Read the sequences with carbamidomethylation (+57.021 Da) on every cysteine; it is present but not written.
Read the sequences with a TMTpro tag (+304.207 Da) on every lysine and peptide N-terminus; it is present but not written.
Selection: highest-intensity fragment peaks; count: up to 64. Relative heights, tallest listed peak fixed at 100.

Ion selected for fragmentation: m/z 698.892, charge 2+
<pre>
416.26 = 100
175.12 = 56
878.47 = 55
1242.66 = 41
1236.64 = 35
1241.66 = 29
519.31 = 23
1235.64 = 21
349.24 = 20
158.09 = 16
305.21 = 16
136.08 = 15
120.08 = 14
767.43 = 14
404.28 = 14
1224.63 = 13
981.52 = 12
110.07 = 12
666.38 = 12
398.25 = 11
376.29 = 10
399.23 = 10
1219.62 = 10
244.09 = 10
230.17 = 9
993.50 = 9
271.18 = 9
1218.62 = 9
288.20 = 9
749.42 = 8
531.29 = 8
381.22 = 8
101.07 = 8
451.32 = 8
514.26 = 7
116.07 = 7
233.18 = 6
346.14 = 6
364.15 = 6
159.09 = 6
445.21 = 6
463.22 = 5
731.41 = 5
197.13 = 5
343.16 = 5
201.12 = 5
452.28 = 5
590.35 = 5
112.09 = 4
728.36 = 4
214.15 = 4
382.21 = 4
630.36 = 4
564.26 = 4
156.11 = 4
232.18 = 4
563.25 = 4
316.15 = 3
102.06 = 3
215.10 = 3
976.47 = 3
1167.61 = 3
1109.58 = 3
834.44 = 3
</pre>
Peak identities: 175.12 (y1 +R) | 288.20 (y2 +I) | 416.26 (y3 +Q) | 531.29 (y4 +D) | 630.36 (y5 +V) | 731.41 (y6 +T) | 878.47 (y7 +F) | 993.50 (y8 +N(deam)) | 404.28 (b1 +V) | 519.31 (b2 +N(deam)) | 666.38 (b3 +F) | 767.43 (b4 +T) | 981.52 (b6 +VD) | 1109.58 (b7 +Q) | 158.09 (y1-NH3) | 271.18 (y2-NH3) | 398.25 (y3-H2O) | 399.23 (y3-NH3) | 514.26 (y4-NH3) | 976.47 (y8-NH3) | 749.42 (b4-H2O) | 376.29 (a1) | 201.12 (internal TV) | 215.10 (internal VD) | 244.09 (internal DQ) | 316.15 (internal TVD) | 343.16 (internal VDQ) | 346.14 (internal N(deam)FT-H2O) | 364.15 (internal N(deam)FT) | 463.22 (internal N(deam)FTV) | 101.07 (immonium Q) | 112.09 (immonium R-NH3) | 120.08 (immonium F) | 305.21 (tag ion)
ID: VN(deam)FTVDQIR
How sure: 99%
PTMs: deamidation on N2
Elemental formula: C56[13C]7H102N14[15N]2O19
Calculated monoisotopic mass: 1395.7683 Da
Neutral mass: 1395.769 Da
Order not shown by the fragments: none

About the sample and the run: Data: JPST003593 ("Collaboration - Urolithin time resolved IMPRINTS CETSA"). The sample derives from Homo sapiens. Time-resolved IMPRINTS-CETSA was used to profile changes in protein thermal stability and abundance in HEK293 cells treated with urolithin. Cells from three biological replicates treated with DMSO or urolithin for 30 min, 2 h, 6 h and 12 h were heated and multiplexed with TMT16 labels, and each multiplex was fractionated before LC-MS. The digesting enzyme was trypsin. Tandem mass spectra were obtained on Q Exactive by means of HCD fragmentation.